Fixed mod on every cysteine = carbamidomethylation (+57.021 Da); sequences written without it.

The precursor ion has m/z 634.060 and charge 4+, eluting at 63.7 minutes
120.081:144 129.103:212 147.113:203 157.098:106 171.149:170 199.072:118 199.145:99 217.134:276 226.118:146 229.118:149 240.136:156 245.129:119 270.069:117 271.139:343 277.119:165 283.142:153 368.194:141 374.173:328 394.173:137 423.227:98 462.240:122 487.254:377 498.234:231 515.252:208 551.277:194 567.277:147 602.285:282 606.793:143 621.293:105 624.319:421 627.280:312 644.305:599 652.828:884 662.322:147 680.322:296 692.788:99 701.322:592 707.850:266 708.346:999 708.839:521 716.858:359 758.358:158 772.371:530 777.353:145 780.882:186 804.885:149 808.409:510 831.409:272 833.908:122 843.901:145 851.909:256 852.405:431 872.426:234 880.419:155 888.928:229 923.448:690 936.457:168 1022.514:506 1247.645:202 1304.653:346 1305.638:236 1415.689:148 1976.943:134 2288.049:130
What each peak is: 147.11 y1 +K, 423.23 y3 +FE, 551.28 y4 +Q, 680.32 y5 +E, 808.41 y6 +K, 923.45 y7 +D, 1022.51 y8 +V, 1247.65 y10 +PQ, 624.32 y10 2+, 1304.65 y11 +G, 652.83 y11 2+, 716.86 y12 2+ +Q, 780.88 y13 2+ +Q, 831.41 y14 2+ +T, 888.93 y15 2+ +D, 157.10 b2 +VG, 271.14 b3 +N, 368.19 b4 +P, 515.25 b5 +F, 644.31 b6 +E, 872.43 b8 +LD, 662.32 y5-H2O, 567.28 y9-NH3 2+, 1415.69 y12-NH3, 707.85 y12-H2O 2+, 708.35 y12-NH3 2+, 772.37 y13-NH3 2+, 880.42 y15-NH3 2+, 936.46 y16-H2O 2+, 498.23 b5-NH3, 627.28 b6-NH3, 129.10 a2, 217.13 int PF-CO, 226.12 int PQ, 229.12 int LD, 245.13 int PF, 277.12 int FE, 283.14 int QGP, 374.17 int PFE, 487.25 int PFEL, 602.29 int PFELD, 120.08 imm. F
First choice: VGNPFELDTQQGPQVDKEQFEK
Confidence: near certain
Modified residues: none
Calculated mass: 2532.2132 Da
Bond coverage: 18 of 21
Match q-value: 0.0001
Taxon: Rattus norvegicus
Precursor neutral mass: 2532.211 Da
Stretches of unproven order: V1-G2, P13-Q14, F20-E21

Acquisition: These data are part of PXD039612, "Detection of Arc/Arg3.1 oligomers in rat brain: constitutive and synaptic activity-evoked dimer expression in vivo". The sample under study is from Rattus norvegicus. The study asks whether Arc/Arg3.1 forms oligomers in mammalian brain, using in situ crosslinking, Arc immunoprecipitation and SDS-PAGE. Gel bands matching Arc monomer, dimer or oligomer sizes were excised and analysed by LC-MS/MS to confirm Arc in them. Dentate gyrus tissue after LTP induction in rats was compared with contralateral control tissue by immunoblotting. Peptides were generated by digestion with trypsin. Acquired on Orbitrap Exploris 480 with HCD.